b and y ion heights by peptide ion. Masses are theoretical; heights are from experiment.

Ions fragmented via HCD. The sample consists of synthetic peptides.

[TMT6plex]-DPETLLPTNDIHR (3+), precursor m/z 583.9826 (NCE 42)
175.119	46 <y1>
312.178	13 <y2>
327.670	8 <y5++>
345.197	87 <b1>
378.193	2 <y6++>
425.262	44 <y3>
426.720	6 <y7++>
442.250	14 <b2>
540.289	9 <y4>
571.292	57 <b3>
654.332	80 <y5>
672.340	100 <b4>
755.379	24 <y6>
785.424	37 <b5>
788.414	1 <b12++>
852.432	60 <y7>
898.508	3 <b6>
965.516	4 <y8>

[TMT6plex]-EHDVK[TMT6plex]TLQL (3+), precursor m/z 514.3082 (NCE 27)
260.160	40 <y2>
306.153	40 <b3++>
534.316	80 <b5++>
584.840	40 <b6++>
641.382	100 <b7++>

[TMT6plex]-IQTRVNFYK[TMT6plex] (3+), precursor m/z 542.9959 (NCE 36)
270.173	4 <y2++>
343.254	44 <b1>
343.707	4 <y3++>
364.734	44 <b4++>
376.276	100 <y1>
471.313	52 <b2>
539.339	84 <y2>
544.824	10 <b7++>
572.361	16 <b3>
578.837	10 <y7++>
626.356	13 <b8++>
642.867	41 <y8++>
686.407	42 <y3>
800.450	33 <y4>
899.519	19 <y5>
941.573	2 <b6>
1251.705	3 <b8>

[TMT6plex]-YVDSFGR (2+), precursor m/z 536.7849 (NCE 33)
175.119	18 <y1>
393.234	12 <b1>
466.241	100 <y4>
492.302	6 <b2>
607.329	71 <b3>
680.336	6 <y6>
694.361	18 <b4>
841.429	12 <b5>
898.451	12 <b6>

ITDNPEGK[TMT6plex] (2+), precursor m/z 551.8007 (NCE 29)
215.139	17 <b2>
330.166	4 <b3>
330.200	70 <y4++>
376.276	10 <y1>
387.221	12 <y5++>
433.297	35 <y2>
444.209	18 <b4>
495.259	5 <y7++>
562.340	19 <y3>
659.393	100 <y4>
773.435	8 <y5>
888.462	18 <y6>
989.510	2 <y7>

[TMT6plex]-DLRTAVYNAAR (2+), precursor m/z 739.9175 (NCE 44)
175.119	100 <y1>
246.156	9 <y2>
317.193	7 <y3>
345.197	61 <b1>
393.737	10 <b5++>
431.236	6 <y4>
443.271	7 <b6++>
458.281	12 <b2>
524.803	7 <b7++>
567.823	26 <y10++>
581.825	15 <b8++>
594.299	11 <y5>
614.382	2 <b3>
617.343	3 <b9++>
693.368	6 <y6>
715.430	2 <b4>
764.405	9 <y7>
786.467	3 <b5>
865.453	14 <y8>
885.536	2 <b6>
1048.599	2 <b7>
1162.642	2 <b8>

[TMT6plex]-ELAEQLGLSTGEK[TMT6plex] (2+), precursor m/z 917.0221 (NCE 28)
359.213	50 <b1>
376.276	50 <y1>
472.297	50 <b2>
543.334	50 <b3>
672.377	50 <b4>
750.419	100 <y5>
800.435	50 <b5>
913.519	100 <b6>
920.525	100 <y7>

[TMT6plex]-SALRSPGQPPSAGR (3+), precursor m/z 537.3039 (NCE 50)
175.119	66 <y1>
232.140	13 <y2>
244.135	7 <y5++>
292.661	4 <y6++>
303.178	14 <y3>
317.202	46 <b1>
329.216	24 <b4++>
372.732	11 <b5++>
388.239	100 <b2>
390.210	21 <y4>
449.769	30 <b7++>
487.262	68 <y5>
501.323	52 <b3>
513.798	37 <b8++>
555.294	2 <y11++>
562.325	9 <b9++>
584.315	73 <y6>
610.851	1 <b10++>
647.355	1 <y13++>
657.424	4 <b4>
769.395	16 <y8>
866.448	25 <y9>
898.531	8 <b7>
953.480	13 <y10>
1026.589	5 <b8>

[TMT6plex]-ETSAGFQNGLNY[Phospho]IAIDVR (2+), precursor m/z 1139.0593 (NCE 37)
175.119	25 <y1>
274.187	100 <y2>
359.213	17 <b1>
389.214	7 <y3>
460.260	9 <b2>
502.298	3 <y4>
547.292	12 <b3>
573.336	8 <y5>
618.330	11 <b4>
675.351	13 <b5>
686.420	3 <y6>
822.419	11 <b6>
929.449	2 <y7>
950.478	10 <b7>
1043.492	4 <y8>
1064.521	7 <b8>
1121.542	5 <b9>
1156.576	2 <y9>
1213.598	6 <y10>
1234.627	3 <b10>
1327.641	3 <y11>
1348.669	3 <b11>
1659.789	3 <y14>

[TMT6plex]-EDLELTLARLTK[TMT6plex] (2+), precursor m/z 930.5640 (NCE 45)
359.213	29 <b1>
376.276	37 <y1>
474.240	100 <b2>
477.323	17 <y2>
587.324	23 <b3>
590.407	15 <y3>
693.948	4 <y10++>
716.366	52 <b4>
817.546	4 <y5>
829.450	22 <b5>
930.498	22 <b6>
1031.677	5 <y7>
1043.582	5 <b7>
1114.619	8 <b8>
1144.761	11 <y8>
1273.804	4 <y9>
1386.888	10 <y10>
1501.915	3 <y11>

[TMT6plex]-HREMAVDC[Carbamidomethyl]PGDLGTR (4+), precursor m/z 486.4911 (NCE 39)
175.119	12 <y1>
276.167	2 <y2>
326.690	3 <b3++>
333.188	23 <y3>
358.190	5 <y7++>
367.229	2 <b1>
392.210	4 <b4++>
427.729	17 <b5++>
446.272	32 <y4>
477.263	11 <b6++>
534.777	100 <b7++>
561.299	15 <y5>
614.792	20 <b8++>
618.321	18 <y6>
691.829	1 <b10++>
715.373	11 <y7>
749.342	5 <b11++>
854.450	2 <b5>
1068.546	2 <b7>

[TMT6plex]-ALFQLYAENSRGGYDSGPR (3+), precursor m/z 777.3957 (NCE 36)
175.119	7 <y1>
272.172	3 <y2>
301.207	21 <b1>
329.193	4 <y3>
414.291	19 <b2>
416.225	100 <y4>
526.249	2 <y10++>
531.252	2 <y5>
561.360	15 <b3>
583.271	9 <y11++>
683.311	1 <y13++>
689.418	26 <b4>
694.315	1 <y6>
751.337	3 <y7>
761.914	3 <b11++>
764.842	2 <y14++>
802.502	20 <b5>
808.358	12 <y8>
821.384	3 <y15++>
885.414	3 <y16++>
900.468	2 <b14++>
957.981	33 <b15++>
965.566	6 <b6>
1001.497	2 <b16++>
1015.490	6 <y18++>
1030.008	4 <b17++>
1036.603	3 <b7>
1078.534	4 <b18++>
1165.646	3 <b8>